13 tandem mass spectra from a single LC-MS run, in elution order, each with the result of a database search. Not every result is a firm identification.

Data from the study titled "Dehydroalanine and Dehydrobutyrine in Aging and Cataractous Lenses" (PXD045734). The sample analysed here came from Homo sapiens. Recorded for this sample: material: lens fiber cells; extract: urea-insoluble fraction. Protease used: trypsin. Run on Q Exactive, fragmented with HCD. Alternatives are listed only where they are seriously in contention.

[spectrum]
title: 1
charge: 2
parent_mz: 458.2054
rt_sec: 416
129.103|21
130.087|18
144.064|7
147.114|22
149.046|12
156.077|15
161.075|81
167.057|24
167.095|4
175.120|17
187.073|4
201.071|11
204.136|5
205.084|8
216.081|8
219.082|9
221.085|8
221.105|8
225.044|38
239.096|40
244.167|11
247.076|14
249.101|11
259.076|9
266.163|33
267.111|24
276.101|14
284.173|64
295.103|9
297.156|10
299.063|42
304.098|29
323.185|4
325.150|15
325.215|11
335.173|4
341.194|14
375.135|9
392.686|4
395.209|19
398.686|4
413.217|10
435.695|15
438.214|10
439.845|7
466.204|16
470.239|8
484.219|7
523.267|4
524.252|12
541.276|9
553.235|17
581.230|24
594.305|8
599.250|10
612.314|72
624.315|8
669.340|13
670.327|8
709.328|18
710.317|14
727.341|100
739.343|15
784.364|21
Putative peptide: unknown

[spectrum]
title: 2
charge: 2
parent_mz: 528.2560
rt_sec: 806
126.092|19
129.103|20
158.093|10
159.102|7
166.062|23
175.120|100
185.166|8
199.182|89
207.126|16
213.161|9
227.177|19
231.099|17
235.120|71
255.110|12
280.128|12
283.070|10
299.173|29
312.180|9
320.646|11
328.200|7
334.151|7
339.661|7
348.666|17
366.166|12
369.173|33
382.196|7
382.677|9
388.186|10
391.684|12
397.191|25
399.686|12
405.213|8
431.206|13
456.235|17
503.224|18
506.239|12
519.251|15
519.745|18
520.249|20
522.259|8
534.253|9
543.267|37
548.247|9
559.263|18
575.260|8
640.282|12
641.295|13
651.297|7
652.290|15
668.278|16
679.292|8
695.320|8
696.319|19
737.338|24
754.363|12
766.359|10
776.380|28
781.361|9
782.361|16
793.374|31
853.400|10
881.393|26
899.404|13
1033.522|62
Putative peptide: KEIEETER and a sodium ion in place of a proton (+21.982 Da), position not fixed by the fragments
ID confidence: 0.90
Assignments: 175.120 is y1, 405.213 is y3, 534.253 is y4, 776.380 is y6, 280.128 is b2, 522.259 is b4, 651.297 is b5, 881.393 is b7, 158.093 is y1-NH3, 388.186 is y3-NH3, 853.400 is a7, 519.251 is precursor-H2O 2+, 519.745 is precursor-NH3 2+, 520.249 is precursor-NH3 2+ isotope

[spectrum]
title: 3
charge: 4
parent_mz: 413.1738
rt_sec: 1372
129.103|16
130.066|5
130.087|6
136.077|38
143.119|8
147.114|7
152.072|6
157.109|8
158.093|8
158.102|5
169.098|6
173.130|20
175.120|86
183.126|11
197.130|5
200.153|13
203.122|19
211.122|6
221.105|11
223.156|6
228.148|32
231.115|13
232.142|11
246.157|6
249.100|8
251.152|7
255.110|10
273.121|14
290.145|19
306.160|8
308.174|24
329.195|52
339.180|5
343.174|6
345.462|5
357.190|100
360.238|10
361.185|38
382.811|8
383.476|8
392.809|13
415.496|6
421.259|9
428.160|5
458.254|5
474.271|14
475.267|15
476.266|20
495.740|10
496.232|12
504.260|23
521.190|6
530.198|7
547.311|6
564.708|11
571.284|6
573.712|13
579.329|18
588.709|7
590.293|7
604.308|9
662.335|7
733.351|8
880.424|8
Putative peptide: RAEFSGEC[Carbamidomethyl]SNLADR and a calcium ion in place of two protons (+37.947 Da), position not fixed by the fragments
ID confidence: 0.90
Assignments: 175.120 is y1, 290.145 is y2, 361.185 is y3, 474.271 is y4, 530.198 is y9 2+, 573.712 is y10 2+, 228.148 is b2, 357.190 is b3, 504.260 is b4, 588.709 is b10 2+, 157.109 is y1-H2O, 158.093 is y1-NH3, 273.121 is y2-NH3, 343.174 is y3-H2O, 571.284 is y5-NH3, 521.190 is y9-H2O 2+, 564.708 is y10-H2O 2+, 211.122 is b2-NH3, 339.180 is b3-H2O, 200.153 is a2, 329.195 is a3, 476.266 is a4

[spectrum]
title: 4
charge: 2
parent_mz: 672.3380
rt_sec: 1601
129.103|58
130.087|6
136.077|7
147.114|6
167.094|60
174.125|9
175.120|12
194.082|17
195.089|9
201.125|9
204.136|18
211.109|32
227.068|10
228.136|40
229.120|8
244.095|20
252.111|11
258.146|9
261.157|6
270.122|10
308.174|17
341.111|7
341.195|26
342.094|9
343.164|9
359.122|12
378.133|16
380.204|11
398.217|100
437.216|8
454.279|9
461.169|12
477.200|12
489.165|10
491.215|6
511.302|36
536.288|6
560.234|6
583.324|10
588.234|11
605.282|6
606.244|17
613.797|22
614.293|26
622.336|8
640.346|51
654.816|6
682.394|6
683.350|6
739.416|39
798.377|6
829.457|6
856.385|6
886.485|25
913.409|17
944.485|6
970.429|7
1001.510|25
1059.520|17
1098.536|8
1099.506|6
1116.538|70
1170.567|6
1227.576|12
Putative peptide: VQDDFVEIH[Carbamidomethyl]GK
ID confidence: 0.70
Other possibilities: another sequence or form (0.30)
Assignments: 147.114 is y1, 204.136 is y2, 398.217 is y3, 511.302 is y4, 640.346 is y5, 739.416 is y6, 886.485 is y7, 1001.510 is y8, 1116.538 is y9, 228.136 is b2, 343.164 is b3, 129.103 is y1-H2O, 130.087 is y1-NH3, 380.204 is y3-H2O, 622.336 is y5-H2O, 1098.536 is y9-H2O, 1099.506 is y9-NH3, 1227.576 is y10-NH3, 613.797 is y10-H2O 2+, 614.293 is y10-NH3 2+, 211.109 is b2-NH3, 588.234 is b5-NH3, 201.125 is int. VE-CO, 229.120 is int. VE, 244.095 is int. QD, 252.111 is int. H[Carbamidomethyl]G, 308.174 is int. IH[Carbamidomethyl], 359.122 is int. QDD, 378.133 is int. DDF, 437.216 is int. EIH[Carbamidomethyl], 477.200 is int. DDFV, 491.215 is int. DFVE, 536.288 is int. VEIH[Carbamidomethyl]

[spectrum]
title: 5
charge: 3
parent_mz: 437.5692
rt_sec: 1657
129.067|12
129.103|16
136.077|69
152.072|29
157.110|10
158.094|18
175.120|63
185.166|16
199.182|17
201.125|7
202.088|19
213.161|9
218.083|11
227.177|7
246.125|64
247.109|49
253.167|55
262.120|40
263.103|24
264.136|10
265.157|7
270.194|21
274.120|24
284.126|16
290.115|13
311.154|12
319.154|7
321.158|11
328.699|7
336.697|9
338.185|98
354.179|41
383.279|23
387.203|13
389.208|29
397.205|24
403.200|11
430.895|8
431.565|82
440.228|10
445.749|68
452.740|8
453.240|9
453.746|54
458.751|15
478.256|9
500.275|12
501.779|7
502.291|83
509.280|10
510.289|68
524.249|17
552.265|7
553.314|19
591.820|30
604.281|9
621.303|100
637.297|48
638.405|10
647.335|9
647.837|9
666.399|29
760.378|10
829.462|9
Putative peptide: QYLLRP[Oxidation]GEYR
ID confidence: 0.45
Other possibilities: another sequence or form (0.55)
Assignments: 175.120 is y1, 338.185 is y2, 524.249 is y4, 637.297 is y5, 319.154 is y5 2+, 397.205 is y6 2+, 453.746 is y7 2+, 510.289 is y8 2+, 591.820 is y9 2+, 157.110 is y1-H2O, 158.094 is y1-NH3, 321.158 is y2-NH3, 501.779 is y8-NH3 2+, 274.120 is b2-H2O, 387.203 is b3-H2O, 328.699 is b5-H2O 2+, 478.256 is b8-H2O 2+, 264.136 is a2, 431.565 is precursor-H2O 3+, 383.279 is int. LLR, 136.077 is Imm-Y

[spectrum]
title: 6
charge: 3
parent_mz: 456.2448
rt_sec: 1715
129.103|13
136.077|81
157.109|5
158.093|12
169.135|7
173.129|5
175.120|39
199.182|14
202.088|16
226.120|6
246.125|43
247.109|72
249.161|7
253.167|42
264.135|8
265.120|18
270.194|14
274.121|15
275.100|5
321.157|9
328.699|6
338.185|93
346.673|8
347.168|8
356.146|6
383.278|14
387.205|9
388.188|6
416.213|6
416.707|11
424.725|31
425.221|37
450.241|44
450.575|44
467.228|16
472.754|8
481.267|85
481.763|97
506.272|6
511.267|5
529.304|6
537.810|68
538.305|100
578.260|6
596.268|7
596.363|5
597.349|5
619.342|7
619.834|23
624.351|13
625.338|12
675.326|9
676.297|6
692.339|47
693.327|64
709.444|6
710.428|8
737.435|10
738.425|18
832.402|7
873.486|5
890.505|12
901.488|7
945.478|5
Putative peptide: QYLLRPQ[Deamidated]EYR
ID confidence: 0.90
Chemical formula: C62H95N17O18
Assignments: 175.120 is y1, 338.185 is y2, 467.228 is y3, 596.268 is y4, 693.327 is y5, 347.168 is y5 2+, 425.221 is y6 2+, 481.763 is y7 2+, 538.305 is y8 2+, 619.834 is y9 2+, 157.109 is y1-H2O, 158.093 is y1-NH3, 321.157 is y2-NH3, 578.260 is y4-H2O, 675.326 is y5-H2O, 676.297 is y5-NH3, 832.402 is y6-NH3, 416.213 is y6-H2O 2+, 416.707 is y6-NH3 2+, 945.478 is y7-NH3, 472.754 is y7-H2O 2+, 529.304 is y8-H2O 2+, 274.121 is b2-H2O, 275.100 is b2-NH3, 387.205 is b3-H2O, 388.188 is b3-NH3, 328.699 is b5-H2O 2+, 506.272 is b8-H2O 2+, 264.135 is a2, 450.241 is precursor-H2O 3+, 450.575 is precursor-NH3 3+, 270.194 is int. LR, 356.146 is int. PQ[Deamidated]E, 383.278 is int. LLR, 136.077 is Imm-Y

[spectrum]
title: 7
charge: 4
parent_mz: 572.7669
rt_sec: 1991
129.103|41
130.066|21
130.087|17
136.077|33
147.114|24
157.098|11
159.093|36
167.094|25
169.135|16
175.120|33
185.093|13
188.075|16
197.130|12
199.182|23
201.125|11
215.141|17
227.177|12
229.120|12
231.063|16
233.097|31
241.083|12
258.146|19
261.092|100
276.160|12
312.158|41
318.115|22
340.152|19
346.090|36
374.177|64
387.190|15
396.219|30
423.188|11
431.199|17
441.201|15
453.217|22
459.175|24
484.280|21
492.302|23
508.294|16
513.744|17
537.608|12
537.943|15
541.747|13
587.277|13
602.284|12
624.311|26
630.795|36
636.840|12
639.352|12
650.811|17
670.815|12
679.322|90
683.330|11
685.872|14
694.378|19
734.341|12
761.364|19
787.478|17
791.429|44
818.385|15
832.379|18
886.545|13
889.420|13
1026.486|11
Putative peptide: no reliable match

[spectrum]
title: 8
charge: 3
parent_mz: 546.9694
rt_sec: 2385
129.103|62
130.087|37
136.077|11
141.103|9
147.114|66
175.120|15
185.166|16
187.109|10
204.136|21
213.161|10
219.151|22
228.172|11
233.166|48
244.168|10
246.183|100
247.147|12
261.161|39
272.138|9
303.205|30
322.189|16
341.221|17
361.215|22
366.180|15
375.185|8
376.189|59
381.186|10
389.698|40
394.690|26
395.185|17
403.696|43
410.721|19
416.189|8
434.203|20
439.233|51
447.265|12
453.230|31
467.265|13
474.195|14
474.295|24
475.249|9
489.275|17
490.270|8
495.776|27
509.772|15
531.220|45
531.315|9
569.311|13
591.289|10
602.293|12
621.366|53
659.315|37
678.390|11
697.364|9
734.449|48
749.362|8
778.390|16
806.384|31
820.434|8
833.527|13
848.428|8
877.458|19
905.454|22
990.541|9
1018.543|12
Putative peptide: [Carbamidomethyl]-SDRDKFVIFLDVK
ID confidence: 0.60
Other possibilities: SD[Carbamidomethyl]RDKFVIFLDVK (0.10); another sequence or form (0.30)
These differ only in where the modification sits.
Assignments, taking the likeliest candidate: 147.114 is y1, 246.183 is y2, 361.215 is y3, 474.295 is y4, 621.366 is y5, 734.449 is y6, 833.527 is y7, 416.189 is b3, 531.220 is b4, 659.315 is b5, 806.384 is b6, 403.696 is b6 2+, 905.454 is b7, 453.230 is b7 2+, 1018.543 is b8, 509.772 is b8 2+, 697.364 is b11 2+, 129.103 is y1-H2O, 130.087 is y1-NH3, 228.172 is y2-H2O, 394.690 is b6-H2O 2+, 395.185 is b6-NH3 2+, 778.390 is a6, 877.458 is a7, 990.541 is a8, 185.166 is int. VI-CO, 213.161 is int. VI, 219.151 is int. FV-CO, 233.166 is int. IF-CO, 247.147 is int. FV, 261.161 is int. IF, 272.138 is int. DR, 376.189 is int. FLD, 489.275 is int. IFLD, 490.270 is int. DKFV

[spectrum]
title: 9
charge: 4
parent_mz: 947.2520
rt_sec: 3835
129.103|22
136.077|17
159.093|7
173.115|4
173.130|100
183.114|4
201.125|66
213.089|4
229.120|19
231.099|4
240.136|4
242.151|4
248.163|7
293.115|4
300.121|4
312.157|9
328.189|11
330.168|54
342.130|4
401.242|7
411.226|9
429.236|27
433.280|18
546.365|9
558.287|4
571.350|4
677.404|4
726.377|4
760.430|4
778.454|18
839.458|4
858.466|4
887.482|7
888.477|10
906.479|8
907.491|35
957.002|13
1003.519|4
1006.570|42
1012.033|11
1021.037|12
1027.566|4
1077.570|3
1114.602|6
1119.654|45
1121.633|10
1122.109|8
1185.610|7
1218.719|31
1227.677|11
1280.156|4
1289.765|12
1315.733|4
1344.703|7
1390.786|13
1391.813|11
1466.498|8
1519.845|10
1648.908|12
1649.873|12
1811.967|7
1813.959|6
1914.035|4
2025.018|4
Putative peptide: TVEVVESIEKISTESIQTYEETAVIVETMIGKTK selected as M+1
ID confidence: 0.99
Chemical formula: C165H278N38O60S
Assignments: 248.163 is y2, 433.280 is y4, 546.365 is y5, 677.404 is y6, 778.454 is y7, 907.491 is y8, 1006.570 is y9, 1119.654 is y10, 1218.719 is y11, 1289.765 is y12, 1390.786 is y13, 1519.845 is y14, 760.430 is y14 2+, 1648.908 is y15, 1811.967 is y16, 906.479 is y16 2+, 957.002 is y17 2+, 1021.037 is y18 2+, 1077.570 is y19 2+, 1185.610 is y21 2+, 201.125 is b2, 330.168 is b3, 429.236 is b4, 1114.602 is b10, 1227.677 is b11, 129.103 is y1-H2O, 1012.033 is y18-H2O 2+, 183.114 is b2-H2O, 312.157 is b3-H2O, 411.226 is b4-H2O, 726.377 is b7-H2O, 839.458 is b8-H2O, 173.130 is a2, 401.242 is a4, 213.089 is int. TE-H2O, 229.120 is int. VE, 231.099 is int. TE, 242.151 is int. IQ, 293.115 is int. YE, 328.189 is int. VEV, 136.077 is Imm-Y

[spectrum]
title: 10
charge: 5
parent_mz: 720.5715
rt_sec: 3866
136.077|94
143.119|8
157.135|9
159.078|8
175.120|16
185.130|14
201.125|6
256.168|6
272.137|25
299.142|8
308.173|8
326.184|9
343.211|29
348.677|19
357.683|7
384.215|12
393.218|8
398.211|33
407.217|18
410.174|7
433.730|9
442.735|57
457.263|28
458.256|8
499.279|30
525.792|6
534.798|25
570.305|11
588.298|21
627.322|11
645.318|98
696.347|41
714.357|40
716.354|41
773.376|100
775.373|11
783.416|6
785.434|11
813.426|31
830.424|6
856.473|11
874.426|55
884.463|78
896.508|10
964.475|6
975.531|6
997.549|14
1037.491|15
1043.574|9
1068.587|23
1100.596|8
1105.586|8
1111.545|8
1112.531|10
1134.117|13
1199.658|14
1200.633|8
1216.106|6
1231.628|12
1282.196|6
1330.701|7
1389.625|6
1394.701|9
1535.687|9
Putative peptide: RNGQ[Deamidated]LGSVALAVGFSLALGHLFGMYYTGAGMNPAR selected as M+1
ID confidence: 0.90
Chemical formula: C161H249N45O45S2
Assignments: 175.120 is y1, 343.211 is y3, 588.298 is y5, 645.318 is y6, 716.354 is y7, 773.376 is y8, 874.426 is y9, 1037.491 is y10, 1535.687 is y14, 1216.106 is y23 2+, 570.305 is b5, 627.322 is b6, 714.357 is b7, 357.683 is b7 2+, 813.426 is b8, 407.217 is b8 2+, 884.463 is b9, 442.735 is b9 2+, 997.549 is b10, 499.279 is b10 2+, 1068.587 is b11, 534.798 is b11 2+, 975.531 is b20 2+, 1134.117 is b23 2+, 326.184 is y3-NH3, 696.347 is b7-H2O, 348.677 is b7-H2O 2+, 398.211 is b8-H2O 2+, 433.730 is b9-H2O 2+, 525.792 is b11-H2O 2+, 785.434 is a8, 856.473 is a9, 157.135 is int. AL-CO, 159.078 is int. TG, 185.130 is int. AL, 201.125 is int. SL, 256.168 is int. ALA, 308.173 is int. LGH, 136.077 is Imm-Y

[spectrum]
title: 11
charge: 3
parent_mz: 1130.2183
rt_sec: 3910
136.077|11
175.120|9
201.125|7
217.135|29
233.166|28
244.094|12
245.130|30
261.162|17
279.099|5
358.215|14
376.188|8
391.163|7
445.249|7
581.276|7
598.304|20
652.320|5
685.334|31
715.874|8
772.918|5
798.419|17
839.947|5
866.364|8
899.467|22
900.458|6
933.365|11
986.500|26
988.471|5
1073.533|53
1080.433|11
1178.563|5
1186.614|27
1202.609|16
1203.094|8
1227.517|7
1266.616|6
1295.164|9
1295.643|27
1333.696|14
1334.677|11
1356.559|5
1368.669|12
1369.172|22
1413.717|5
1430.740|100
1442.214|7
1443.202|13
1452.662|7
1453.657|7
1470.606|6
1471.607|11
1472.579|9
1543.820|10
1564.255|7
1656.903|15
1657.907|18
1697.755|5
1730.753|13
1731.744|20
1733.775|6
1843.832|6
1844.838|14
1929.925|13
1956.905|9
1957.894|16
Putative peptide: LFDQFFGEGLFEYDLLPFLSSTISPYYR and an aluminium ion in place of three protons (+23.958 Da), position not fixed by the fragments
ID confidence: 0.90
Assignments: 175.120 is y1, 598.304 is y4, 685.334 is y5, 798.419 is y6, 899.467 is y7, 986.500 is y8, 1073.533 is y9, 1186.614 is y10, 1333.696 is y11, 1430.740 is y12, 715.874 is y12 2+, 1543.820 is y13, 1656.903 is y14, 1203.094 is y20 2+, 1443.202 is y24 2+, 261.162 is b2, 376.188 is b3, 581.276 is y4-NH3, 1413.717 is y12-NH3, 233.166 is a2, 201.125 is int. LS, 217.135 is int. PF-CO, 244.094 is int. DQ, 245.130 is int. PF, 279.099 is int. YD, 358.215 is int. LPF, 391.163 is int. FDQ, 445.249 is int. PFLS, 136.077 is Imm-Y, 1657.907 is y14 isotope

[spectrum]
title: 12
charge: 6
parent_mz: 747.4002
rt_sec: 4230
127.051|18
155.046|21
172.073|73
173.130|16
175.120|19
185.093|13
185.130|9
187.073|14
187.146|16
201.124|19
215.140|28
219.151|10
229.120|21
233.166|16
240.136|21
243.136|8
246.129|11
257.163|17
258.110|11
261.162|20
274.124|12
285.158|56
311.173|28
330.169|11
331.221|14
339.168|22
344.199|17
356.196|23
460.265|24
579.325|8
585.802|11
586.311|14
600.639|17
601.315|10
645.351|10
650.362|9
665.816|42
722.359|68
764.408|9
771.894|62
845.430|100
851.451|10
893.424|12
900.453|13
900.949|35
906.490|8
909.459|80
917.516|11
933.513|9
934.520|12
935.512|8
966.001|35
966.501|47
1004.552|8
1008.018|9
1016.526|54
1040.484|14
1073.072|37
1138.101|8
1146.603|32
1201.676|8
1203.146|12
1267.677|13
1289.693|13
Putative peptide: GNLALN[Deamidated]TLHPAVSVGQATTVEIFLTLQFVLC[Carbamidomethyl]IFATYDERR
ID confidence: 0.70
Other possibilities: GNLALNTLHPAVSVGQ[Deamidated]ATTVEIFLTLQFVLC[Carbamidomethyl]IFATYDERR (0.10); GNLALNTLHPAVSVGQATTVEIFLTLQFVLC[Carbamidomethyl]IFATYDERR selected as M+1 (0.05)
A deamidated peptide is hard to tell from a heavier isotope of the unmodified one.
Assignments, taking the likeliest candidate: 175.120 is y1, 331.221 is y2, 460.265 is y3, 585.802 is y9 2+, 665.816 is y10 2+, 722.359 is y11 2+, 771.894 is y12 2+, 845.430 is y13 2+, 909.459 is y14 2+, 966.001 is y15 2+, 1016.526 is y16 2+, 1073.072 is y17 2+, 1146.603 is y18 2+, 1203.146 is y19 2+, 1267.677 is y20 2+, 172.073 is b2, 285.158 is b3, 356.196 is b4, 1289.693 is b13, 645.351 is b13 2+, 893.424 is y7-NH3, 1040.484 is y8-NH3, 900.453 is y14-H2O 2+, 900.949 is y14-NH3 2+, 1008.018 is y16-NH3 2+, 155.046 is b2-NH3, 339.168 is b4-NH3, 257.163 is a3, 173.130 is int. TV-CO, 185.130 is int. LA, 187.146 is int. TL-CO, 201.124 is int. TV, 215.140 is int. TL, 229.120 is int. LN[Deamidated], 233.166 is int. IF-CO, 243.136 is int. EI, 246.129 is int. LC[Carbamidomethyl]-CO, 261.162 is int. IF, 274.124 is int. LC[Carbamidomethyl], 330.169 is int. LN[Deamidated]T, 966.501 is y15 2+ isotope

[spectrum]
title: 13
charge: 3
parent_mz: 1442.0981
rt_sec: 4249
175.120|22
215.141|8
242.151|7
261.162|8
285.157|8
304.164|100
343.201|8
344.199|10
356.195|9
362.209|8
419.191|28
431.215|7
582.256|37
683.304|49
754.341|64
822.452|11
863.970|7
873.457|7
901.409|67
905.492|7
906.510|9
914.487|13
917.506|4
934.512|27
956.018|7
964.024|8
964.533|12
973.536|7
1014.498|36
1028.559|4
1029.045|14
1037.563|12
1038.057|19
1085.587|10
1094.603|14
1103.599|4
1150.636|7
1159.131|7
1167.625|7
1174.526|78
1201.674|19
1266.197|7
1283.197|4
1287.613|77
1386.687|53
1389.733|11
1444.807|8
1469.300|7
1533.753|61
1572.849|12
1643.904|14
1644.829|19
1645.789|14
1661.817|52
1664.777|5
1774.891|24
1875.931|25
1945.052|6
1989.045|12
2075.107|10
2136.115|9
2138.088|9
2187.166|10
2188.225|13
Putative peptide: GNLALNTLHPAVSVGQATTVEIFLTLQFVLC[Carbamidomethyl]IFATYDER selected as M+2
ID confidence: 0.99
Chemical formula: C197H309N49O58S
Assignments: 175.120 is y1, 304.164 is y2, 419.191 is y3, 582.256 is y4, 683.304 is y5, 754.341 is y6, 901.409 is y7, 1014.498 is y8, 1174.526 is y9, 1287.613 is y10, 1386.687 is y11, 1533.753 is y12, 1661.817 is y13, 1774.891 is y14, 1875.931 is y15, 1989.045 is y16, 2136.115 is y17, 285.157 is b3, 356.195 is b4, 934.512 is b9, 1201.674 is b12, 1444.807 is b15, 1572.849 is b16, 1643.904 is b17, 822.452 is b17 2+, 1945.052 is b20, 1037.563 is b21 2+, 2187.166 is b22, 1167.625 is b23 2+, 1085.587 is b11-NH3, 863.970 is b18-H2O 2+, 914.487 is b19-H2O 2+, 964.024 is b20-H2O 2+, 964.533 is b20-NH3 2+, 1028.559 is b21-H2O 2+, 1029.045 is b21-NH3 2+, 1159.131 is b23-NH3 2+, 1266.197 is b25-NH3 2+, 215.141 is int. TL, 242.151 is int. LQ, 261.162 is int. IF, 343.201 is int. TLQ, 344.199 is int. FLT-H2O, 362.209 is int. FLT, 431.215 is int. TTVE, 1038.057 is b21 2+ isotope